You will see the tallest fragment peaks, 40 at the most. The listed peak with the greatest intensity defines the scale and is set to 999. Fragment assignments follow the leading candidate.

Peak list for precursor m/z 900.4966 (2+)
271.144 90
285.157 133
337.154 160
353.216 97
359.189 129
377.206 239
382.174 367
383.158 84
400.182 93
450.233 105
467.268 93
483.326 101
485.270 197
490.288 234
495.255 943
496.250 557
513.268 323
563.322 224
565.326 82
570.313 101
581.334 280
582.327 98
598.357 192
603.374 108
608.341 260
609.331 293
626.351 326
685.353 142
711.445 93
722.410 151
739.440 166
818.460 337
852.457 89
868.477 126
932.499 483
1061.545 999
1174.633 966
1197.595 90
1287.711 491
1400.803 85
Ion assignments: 285.157 internal GNL, 359.189 y3-H2O+, 377.206 y3+, 382.174 b4-H2O+, 383.158 b4-NH3+, 400.182 b4+, 485.270 a5+, 490.288 y4+, 495.255 b5-H2O+, 513.268 b5+, 598.357 a6+, 603.374 y5+, 608.341 b6-H2O+, 609.331 b6-NH3+, 626.351 b6+, 711.445 a7+, 722.410 b7-NH3+, 739.440 b7+, 818.460 y7+, 868.477 b8+, 932.499 y8+, 1061.545 y9+, 1174.633 y10+, 1197.595 b11+, 1287.711 y11+, 1400.803 y12+
Best candidate: EVGNLLLENSQLLETK
Chance of being right: 99%
Error: +6.1 ppm; Share of listed intensity explained: 78%; Cleavages seen: 9 of 15; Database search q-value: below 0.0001; Taxon: Homo sapiens; Observed mass: 1798.979 Da

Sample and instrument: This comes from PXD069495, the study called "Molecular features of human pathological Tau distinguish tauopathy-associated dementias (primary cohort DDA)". Sampled organism(s): Homo sapiens. The digest was prepared with trypsin. The mass spectrometer used for acquisition was timsTOF Pro.